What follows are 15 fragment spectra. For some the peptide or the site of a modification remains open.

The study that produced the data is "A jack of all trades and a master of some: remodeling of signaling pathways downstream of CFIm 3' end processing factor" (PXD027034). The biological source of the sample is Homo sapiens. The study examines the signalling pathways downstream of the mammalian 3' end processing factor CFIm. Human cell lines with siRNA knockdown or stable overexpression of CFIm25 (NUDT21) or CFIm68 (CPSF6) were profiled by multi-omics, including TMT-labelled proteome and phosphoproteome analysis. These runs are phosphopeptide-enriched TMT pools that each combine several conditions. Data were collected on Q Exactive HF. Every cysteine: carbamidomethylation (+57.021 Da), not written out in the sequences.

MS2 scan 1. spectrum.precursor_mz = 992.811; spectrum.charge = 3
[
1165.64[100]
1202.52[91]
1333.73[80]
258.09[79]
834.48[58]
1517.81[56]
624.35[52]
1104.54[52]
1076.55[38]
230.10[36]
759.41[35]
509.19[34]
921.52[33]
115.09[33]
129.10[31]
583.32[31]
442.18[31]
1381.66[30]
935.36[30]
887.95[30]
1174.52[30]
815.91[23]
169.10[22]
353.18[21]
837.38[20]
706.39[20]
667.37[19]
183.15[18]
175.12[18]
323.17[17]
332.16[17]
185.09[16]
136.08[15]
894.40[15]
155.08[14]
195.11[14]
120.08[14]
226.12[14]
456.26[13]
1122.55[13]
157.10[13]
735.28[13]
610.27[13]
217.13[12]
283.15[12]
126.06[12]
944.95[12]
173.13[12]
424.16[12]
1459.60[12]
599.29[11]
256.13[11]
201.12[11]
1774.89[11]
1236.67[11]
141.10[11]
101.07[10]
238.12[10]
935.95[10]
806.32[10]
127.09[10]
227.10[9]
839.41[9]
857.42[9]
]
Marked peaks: 175.12 y1+ +R, 456.26 y4+ +PSP, 624.35 y6+ +PA, 834.48 y8+ +PL, 921.52 y9+ +S, 1165.64 y11+ +PF, 583.32 y11++, 1236.67 y12+ +A, 1333.73 y13+ +P, 667.37 y13++, 1517.81 y15+ +PS, 759.41 y15++, 1774.89 y17+ +PC, 887.95 y17++, 509.19 b5+, 735.28 b7+ +PE, 806.32 b8+ +A, 935.36 b9+ +E, 1202.52 b12+ +GPL, 1459.60 b14+ +PC, 283.15 b3-H3PO4+, 837.38 b9-H3PO4+, 894.40 b10-H3PO4+, 1104.54 b12-H3PO4+, 1174.52 a12+, 127.09 internal GP-CO, 141.10 internal AP-CO, 155.08 internal GP, 157.10 internal PS-CO, 169.10 internal AP, 185.09 internal PS, 226.12 internal GAP, 227.10 internal PE, 230.10 internal PC-CO, 238.12 internal SPA-H2O, 256.13 internal SPA, 258.09 internal PC, 332.16 internal PFS, 353.18 internal PSPA, 442.18 internal PCPS, 610.27 internal PCPSPA, 120.08 immonium F
Call: RGS[Phospho]GAPEAEGPLPCPSPAPFSPLPAPSPR, very high, 99%
Observed mass: 2975.411 Da

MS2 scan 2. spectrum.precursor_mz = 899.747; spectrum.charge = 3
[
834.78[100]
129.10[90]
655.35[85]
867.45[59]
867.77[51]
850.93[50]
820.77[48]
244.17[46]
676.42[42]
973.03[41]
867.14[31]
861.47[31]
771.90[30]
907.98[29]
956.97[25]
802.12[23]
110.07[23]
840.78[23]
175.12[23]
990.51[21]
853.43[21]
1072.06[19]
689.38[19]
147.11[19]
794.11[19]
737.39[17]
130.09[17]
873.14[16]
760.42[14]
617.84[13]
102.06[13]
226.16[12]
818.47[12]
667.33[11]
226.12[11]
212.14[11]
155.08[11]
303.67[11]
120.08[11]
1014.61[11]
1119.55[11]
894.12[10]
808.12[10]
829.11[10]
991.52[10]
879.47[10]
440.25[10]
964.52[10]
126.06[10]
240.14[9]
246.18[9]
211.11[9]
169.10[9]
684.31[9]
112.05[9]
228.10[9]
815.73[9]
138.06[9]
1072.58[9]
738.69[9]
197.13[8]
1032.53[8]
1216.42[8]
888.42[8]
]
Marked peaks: nothing assigned
Call: no confident match
Observed mass: 2696.219 Da

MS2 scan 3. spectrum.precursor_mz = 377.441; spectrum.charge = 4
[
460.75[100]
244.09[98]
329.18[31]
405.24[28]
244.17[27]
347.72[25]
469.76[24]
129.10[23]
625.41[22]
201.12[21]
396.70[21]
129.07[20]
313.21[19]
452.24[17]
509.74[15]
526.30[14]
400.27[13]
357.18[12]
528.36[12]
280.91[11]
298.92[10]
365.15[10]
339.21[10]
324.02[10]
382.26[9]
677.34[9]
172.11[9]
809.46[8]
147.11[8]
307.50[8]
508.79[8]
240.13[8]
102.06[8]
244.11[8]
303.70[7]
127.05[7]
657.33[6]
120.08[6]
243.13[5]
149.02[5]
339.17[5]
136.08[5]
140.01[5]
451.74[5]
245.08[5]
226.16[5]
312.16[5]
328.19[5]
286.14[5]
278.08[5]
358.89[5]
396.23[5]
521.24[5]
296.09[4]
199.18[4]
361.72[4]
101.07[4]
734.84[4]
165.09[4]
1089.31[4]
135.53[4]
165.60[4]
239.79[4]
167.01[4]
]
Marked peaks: nothing assigned
Call: not identified
Observed mass: 1505.735 Da

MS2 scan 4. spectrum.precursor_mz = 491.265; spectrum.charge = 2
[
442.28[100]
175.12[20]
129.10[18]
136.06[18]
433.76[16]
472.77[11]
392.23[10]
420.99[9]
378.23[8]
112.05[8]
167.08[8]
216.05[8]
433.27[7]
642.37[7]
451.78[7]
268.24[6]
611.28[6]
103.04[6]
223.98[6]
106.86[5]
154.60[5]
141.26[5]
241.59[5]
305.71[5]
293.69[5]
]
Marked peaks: 175.12 y1+ +R, 642.37 y5-H3PO4+, 378.23 y6-H3PO4++, 442.28 precursor-H3PO4++
Call: KLLES[Phospho]RR, very high, 99%
Observed mass: 980.515 Da

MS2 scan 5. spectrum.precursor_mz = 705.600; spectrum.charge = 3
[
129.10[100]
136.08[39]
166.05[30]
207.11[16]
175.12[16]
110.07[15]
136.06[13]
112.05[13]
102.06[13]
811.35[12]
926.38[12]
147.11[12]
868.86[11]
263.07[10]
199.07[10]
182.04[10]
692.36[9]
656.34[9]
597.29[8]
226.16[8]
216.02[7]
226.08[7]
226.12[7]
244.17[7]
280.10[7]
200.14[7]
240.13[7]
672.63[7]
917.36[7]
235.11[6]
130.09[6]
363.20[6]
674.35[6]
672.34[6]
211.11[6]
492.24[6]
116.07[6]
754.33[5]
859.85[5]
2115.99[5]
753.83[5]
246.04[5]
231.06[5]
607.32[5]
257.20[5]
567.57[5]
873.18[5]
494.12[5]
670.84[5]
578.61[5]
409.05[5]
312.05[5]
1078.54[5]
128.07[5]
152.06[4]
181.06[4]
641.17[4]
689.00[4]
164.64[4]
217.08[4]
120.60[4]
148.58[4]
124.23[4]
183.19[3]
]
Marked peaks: nothing assigned
Call: unknown
Observed mass: 2113.778 Da

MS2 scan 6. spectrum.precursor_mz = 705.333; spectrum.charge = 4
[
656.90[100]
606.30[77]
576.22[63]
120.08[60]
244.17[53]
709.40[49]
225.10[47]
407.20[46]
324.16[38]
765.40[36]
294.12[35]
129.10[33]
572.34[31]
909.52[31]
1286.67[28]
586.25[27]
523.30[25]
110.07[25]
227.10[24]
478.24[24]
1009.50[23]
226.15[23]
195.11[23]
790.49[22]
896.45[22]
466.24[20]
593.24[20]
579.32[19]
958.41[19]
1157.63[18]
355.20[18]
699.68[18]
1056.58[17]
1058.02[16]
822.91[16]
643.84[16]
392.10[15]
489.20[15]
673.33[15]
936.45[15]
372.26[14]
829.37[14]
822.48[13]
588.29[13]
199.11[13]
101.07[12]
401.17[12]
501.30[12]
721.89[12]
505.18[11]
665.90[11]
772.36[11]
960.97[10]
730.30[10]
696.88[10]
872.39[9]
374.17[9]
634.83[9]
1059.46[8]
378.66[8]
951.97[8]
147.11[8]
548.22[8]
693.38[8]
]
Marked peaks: 147.11 y1+ +K, 244.17 y2+ +P, 372.26 y3+ +K, 501.30 y4+ +E, 572.34 y5+ +A, 709.40 y6+ +H, 355.20 y6++, 822.48 y7+ +I, 909.52 y8+ +S, 1056.58 y9+ +F, 1157.63 y10+ +T, 579.32 y10++, 1286.67 y11+ +E, 643.84 y11++, 693.38 y12++ +V, 721.89 y13++ +G, 765.40 y14++ +S, 822.91 y15++ +D, 896.45 y16++ +F, 960.97 y17++ +E, 1009.50 y18++ +P, 673.33 y18+++, 1058.02 y19++ +P, 225.10 b2+ +SH, 392.10 b3+ +S[Phospho], 505.18 b4+ +L, 576.22 b5+ +A, 401.17 b7++ +QP, 129.10 y1-H2O+, 226.15 y2-H2O+, 634.83 y11-H2O++, 951.97 y17-H2O++, 294.12 b3-H3PO4+, 407.20 b4-H3PO4+, 478.24 b5-H3PO4+, 606.30 b6-H3PO4+, 548.22 a5+, 195.11 internal PP, 199.11 internal PE-CO, 227.10 internal PE, 324.16 internal PPE, 374.17 internal PEF, 466.24 internal HAEK, 489.20 internal PEFD, 586.25 internal PPEFD, 101.07 immonium Q, 110.07 immonium H, 120.08 immonium F
Call: SHS[Phospho]LAQPPEFDSGVETFSIHAEKPK, high, 95%
Observed mass: 2817.303 Da

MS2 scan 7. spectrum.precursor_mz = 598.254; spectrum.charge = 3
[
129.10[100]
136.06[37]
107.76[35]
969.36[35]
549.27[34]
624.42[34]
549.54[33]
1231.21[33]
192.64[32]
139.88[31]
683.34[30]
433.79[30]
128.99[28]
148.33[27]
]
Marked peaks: nothing assigned
Call: unidentified
Observed mass: 1791.740 Da

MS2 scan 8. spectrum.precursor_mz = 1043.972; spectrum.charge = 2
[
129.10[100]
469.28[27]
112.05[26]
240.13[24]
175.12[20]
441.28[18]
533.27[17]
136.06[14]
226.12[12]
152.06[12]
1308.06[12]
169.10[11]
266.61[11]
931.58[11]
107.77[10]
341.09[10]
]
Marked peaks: nothing assigned
Call: unknown
Observed mass: 2085.929 Da

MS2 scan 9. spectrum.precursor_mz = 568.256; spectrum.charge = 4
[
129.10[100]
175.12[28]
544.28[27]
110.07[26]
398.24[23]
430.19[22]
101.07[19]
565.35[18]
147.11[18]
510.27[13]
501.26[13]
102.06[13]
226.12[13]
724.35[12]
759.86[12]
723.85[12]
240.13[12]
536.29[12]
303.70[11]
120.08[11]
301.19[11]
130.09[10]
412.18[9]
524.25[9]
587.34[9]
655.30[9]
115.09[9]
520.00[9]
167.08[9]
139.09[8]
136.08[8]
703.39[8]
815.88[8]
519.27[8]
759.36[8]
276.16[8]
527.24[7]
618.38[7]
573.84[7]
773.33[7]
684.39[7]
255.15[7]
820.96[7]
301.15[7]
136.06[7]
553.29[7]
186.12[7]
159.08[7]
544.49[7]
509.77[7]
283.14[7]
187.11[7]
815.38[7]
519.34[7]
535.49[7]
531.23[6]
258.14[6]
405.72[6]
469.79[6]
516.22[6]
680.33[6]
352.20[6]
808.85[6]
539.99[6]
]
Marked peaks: 147.11 y1+ +K, 276.16 y2+ +E, 618.38 y5+ +TLK, 186.12 b2+ +KG, 301.15 b3+ +D, 430.19 b4+ +E, 527.24 b5+ +P, 655.30 b6+ +Q, 129.10 y1-H2O+, 130.09 y1-NH3+, 258.14 y2-H2O+, 680.33 y12-H3PO4++, 723.85 y13-H3PO4++, 759.36 y14-H3PO4++, 283.14 b3-H2O+, 412.18 b4-H2O+, 101.07 immonium Q, 102.06 immonium E, 110.07 immonium H, 136.08 immonium Y, 724.35 y13-H3PO4++ iso1, 759.86 y14-H3PO4++ iso1
Call: KGDEPQASGYHS[Phospho]EGETLKEK, moderate, 80% / KGDEPQAS[Phospho]GYHSEGETLKEK, very low, 15%
Same sequence; the site is what is uncertain.
Observed mass: 2268.995 Da

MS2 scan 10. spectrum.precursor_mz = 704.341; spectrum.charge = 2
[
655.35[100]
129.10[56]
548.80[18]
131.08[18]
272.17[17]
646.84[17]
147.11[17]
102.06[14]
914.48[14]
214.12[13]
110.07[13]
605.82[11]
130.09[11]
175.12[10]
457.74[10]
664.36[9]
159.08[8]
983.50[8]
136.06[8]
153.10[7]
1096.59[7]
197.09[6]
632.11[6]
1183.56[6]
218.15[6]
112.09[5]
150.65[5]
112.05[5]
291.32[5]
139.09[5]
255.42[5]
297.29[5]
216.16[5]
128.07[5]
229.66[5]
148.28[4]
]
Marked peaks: 147.11 y1+ +K, 218.15 y2+ +A, 914.48 y8+, 457.74 y8++, 214.12 b2+ +VN, 129.10 y1-H2O+, 130.09 y1-NH3+, 983.50 y9-H3PO4+, 1096.59 y10-H3PO4+, 548.80 y10-H3PO4++, 605.82 y11-H3PO4++, 197.09 b2-NH3+, 655.35 precursor-H3PO4++, 131.08 internal SA-CO, 159.08 internal SA, 112.09 immonium R-NH3
Call: VNLS[Phospho]PNRNQSAK, very high, 99%
Observed mass: 1406.667 Da

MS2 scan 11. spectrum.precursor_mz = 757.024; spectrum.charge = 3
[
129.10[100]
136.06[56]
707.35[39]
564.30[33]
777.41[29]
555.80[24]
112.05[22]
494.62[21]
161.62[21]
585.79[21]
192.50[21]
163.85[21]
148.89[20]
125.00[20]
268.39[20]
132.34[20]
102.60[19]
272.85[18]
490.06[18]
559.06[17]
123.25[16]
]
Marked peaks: nothing assigned
Call: not identified
Observed mass: 2268.050 Da

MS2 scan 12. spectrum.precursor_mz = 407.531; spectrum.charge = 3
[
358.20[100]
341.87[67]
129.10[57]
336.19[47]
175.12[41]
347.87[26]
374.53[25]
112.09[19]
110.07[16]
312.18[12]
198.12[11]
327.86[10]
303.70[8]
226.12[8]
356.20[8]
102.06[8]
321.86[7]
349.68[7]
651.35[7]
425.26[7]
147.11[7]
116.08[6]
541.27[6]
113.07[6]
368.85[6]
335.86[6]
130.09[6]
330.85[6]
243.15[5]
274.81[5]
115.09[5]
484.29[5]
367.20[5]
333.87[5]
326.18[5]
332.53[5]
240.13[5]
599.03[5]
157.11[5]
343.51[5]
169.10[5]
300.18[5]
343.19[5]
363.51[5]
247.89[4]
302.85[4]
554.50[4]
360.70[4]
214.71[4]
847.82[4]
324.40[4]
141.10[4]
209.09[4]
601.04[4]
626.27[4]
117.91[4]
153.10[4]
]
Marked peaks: nothing assigned
Call: none found
Observed mass: 1219.571 Da

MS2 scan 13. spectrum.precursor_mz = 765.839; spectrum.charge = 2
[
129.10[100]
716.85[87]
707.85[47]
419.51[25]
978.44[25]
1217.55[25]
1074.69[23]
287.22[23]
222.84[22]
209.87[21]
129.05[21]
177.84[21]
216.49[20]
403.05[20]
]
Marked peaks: nothing assigned
Call: no peptide assigned
Observed mass: 1529.663 Da

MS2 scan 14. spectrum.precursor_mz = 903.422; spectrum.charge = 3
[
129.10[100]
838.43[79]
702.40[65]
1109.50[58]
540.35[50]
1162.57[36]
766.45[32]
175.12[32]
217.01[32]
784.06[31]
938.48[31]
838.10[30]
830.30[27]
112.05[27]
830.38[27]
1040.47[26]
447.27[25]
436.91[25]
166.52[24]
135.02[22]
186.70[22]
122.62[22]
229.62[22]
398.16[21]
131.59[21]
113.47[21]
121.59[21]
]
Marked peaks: nothing assigned
Call: no reliable match
Observed mass: 2707.244 Da

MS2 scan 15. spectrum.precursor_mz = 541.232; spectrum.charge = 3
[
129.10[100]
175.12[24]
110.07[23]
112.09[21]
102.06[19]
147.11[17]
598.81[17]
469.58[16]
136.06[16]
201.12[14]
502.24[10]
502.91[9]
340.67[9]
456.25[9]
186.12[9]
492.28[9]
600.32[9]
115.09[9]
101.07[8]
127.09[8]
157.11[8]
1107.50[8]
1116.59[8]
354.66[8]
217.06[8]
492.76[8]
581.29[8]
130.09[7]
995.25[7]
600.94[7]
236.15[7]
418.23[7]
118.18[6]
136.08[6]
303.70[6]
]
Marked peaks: nothing assigned
Call: unknown
Observed mass: 1620.674 Da